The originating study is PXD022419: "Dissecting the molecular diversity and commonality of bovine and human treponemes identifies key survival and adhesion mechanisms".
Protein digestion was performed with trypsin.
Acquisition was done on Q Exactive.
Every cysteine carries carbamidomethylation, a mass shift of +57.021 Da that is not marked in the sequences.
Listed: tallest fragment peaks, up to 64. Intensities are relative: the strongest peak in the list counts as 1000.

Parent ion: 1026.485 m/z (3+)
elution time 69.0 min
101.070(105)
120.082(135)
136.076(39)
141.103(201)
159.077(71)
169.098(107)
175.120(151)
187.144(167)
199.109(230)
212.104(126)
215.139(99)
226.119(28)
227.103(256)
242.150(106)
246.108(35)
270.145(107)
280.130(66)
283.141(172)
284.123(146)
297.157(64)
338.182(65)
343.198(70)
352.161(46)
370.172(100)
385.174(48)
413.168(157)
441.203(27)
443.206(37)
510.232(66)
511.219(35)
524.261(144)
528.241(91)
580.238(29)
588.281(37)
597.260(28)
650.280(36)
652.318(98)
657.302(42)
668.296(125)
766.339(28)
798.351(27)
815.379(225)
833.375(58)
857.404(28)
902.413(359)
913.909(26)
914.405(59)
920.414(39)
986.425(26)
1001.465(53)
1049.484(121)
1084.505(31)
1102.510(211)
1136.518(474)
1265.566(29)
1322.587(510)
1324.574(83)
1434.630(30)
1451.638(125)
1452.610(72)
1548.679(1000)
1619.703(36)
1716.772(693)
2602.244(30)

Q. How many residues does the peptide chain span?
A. Residues: 28.

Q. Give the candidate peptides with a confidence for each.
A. TGSPNASAFSVTLQPAPEGESFSYQWYR, probability 99%

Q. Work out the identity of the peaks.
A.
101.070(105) [imm. Q]
120.082(135) [imm. F]
136.076(39) [imm. Y]
141.103(201) [internal-PA-CO]
159.077(71) [b2]
169.098(107) [internal-PA]
175.120(151) [y1]
187.144(167) [internal-TL-CO]
199.109(230) [internal-PE-CO]
212.104(126) [internal-PN]
215.139(99) [internal-TL]
226.119(28) [internal-QP]
227.103(256) [internal-PE]
242.150(106) [internal-LQ]
246.108(35) [b3]
270.145(107) [n/a]
280.130(66) [n/a]
283.141(172) [internal-PNA]
284.123(146) [internal-PEG]
297.157(64) [internal-QPA]
338.182(65) [y2]
343.198(70) [internal-TLQ]
352.161(46) [n/a]
370.172(100) [internal-SPNA]
385.174(48) [n/a]
413.168(157) [internal-PEGE]
441.203(27) [n/a]
443.206(37) [y6-NH3^2]
510.232(66) [b6-H2O]
511.219(35) [b6-NH3]
524.261(144) [y3]
528.241(91) [b6]
580.238(29) [n/a]
588.281(37) [internal-PNASAF]
597.260(28) [b7-H2O]
650.280(36) [n/a]
652.318(98) [y4]
657.302(42) [n/a]
668.296(125) [b8-H2O]
766.339(28) [y12-NH3^2]
798.351(27) [y5-NH3]
815.379(225) [y5]
833.375(58) [b9]
857.404(28) [n/a]
902.413(359) [y6]
913.909(26) [y15-H2O^2]
914.405(59) [y15-NH3^2]
920.414(39) [b10]
986.425(26) [n/a]
1001.465(53) [b11-H2O]
1049.484(121) [y7]
1084.505(31) [n/a]
1102.510(211) [b12-H2O]
1136.518(474) [y8]
1265.566(29) [y9]
1322.587(510) [y10]
1324.574(83) [n/a]
1434.630(30) [n/a]
1451.638(125) [y11]
1452.610(72) [n/a]
1548.679(1000) [y12]
1619.703(36) [y13]
1716.772(693) [y14]
2602.244(30) [n/a]

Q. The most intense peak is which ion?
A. m/z 1548.679 is y12: the last 12 residues (PEGESFSYQWYR), charge 1+.

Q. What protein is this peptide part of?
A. Bacterial repeat domain-containing protein (FUT82_15420, A0AAE6IWE7, Treponema phagedenis), residues 453 to 480 (other genes whose proteins hold it: 1).

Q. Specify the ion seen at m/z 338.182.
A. m/z: 338.182 | Ion: y2 | Description: the last 2 residues (YR), charge 1+

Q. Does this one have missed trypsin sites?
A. The peptide contains none.